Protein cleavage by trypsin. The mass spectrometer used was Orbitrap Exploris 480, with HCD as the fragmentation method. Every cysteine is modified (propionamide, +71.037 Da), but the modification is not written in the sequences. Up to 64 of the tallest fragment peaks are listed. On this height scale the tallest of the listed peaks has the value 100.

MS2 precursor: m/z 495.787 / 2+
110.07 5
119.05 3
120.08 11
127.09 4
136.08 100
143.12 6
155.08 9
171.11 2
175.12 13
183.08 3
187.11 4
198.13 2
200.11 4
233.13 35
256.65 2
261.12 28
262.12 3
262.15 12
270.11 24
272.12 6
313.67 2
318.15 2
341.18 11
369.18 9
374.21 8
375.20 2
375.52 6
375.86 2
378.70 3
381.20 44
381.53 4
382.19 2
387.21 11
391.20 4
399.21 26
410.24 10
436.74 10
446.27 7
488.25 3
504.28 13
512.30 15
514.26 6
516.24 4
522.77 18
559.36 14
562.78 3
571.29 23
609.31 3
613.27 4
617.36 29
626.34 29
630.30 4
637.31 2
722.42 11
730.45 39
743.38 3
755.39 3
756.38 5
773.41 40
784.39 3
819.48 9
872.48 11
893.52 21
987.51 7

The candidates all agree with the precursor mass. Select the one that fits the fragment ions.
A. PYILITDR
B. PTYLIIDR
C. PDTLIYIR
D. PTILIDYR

Option: A; peptide: PYILITDR.

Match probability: 0.99
Peak identities:
y1	175.12
y3	391.20
y4	504.28
y5	617.36
y6	730.45
y7	893.52
b2	261.12
b3	374.21
a2	233.13
imm. Y	136.08